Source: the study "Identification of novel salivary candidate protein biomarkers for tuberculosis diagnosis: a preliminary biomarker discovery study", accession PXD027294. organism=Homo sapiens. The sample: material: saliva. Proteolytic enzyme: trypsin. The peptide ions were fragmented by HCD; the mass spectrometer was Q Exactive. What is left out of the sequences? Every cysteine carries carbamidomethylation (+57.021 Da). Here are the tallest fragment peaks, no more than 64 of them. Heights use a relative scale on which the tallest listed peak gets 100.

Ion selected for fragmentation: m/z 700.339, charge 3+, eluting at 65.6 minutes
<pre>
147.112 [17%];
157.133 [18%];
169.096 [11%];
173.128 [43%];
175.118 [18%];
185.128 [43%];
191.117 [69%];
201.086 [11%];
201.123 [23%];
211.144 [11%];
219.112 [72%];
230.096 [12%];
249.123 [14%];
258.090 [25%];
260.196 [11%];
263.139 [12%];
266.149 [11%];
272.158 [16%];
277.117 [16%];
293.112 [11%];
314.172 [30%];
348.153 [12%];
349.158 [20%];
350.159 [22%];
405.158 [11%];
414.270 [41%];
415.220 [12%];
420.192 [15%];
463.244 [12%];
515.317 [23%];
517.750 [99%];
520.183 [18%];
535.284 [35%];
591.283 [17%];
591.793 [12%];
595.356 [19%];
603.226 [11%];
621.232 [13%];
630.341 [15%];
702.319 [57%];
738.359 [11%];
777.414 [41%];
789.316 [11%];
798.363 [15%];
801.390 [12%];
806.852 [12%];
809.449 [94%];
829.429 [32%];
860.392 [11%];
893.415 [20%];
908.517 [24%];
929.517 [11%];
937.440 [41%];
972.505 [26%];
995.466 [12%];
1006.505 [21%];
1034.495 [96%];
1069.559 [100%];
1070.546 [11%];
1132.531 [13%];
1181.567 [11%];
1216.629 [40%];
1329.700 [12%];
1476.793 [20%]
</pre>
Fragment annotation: 175.118 y1 +R; 702.319 y5; 801.390 y6 +V; 893.415 b7; 1006.505 b8 +I
Putative IDs:
  KQLCSFEIYEVPWEDR, probability 0.90
PTMs: only the fixed ones | Calculated monoisotopic mass: 2097.9830 Da | Species: Homo sapiens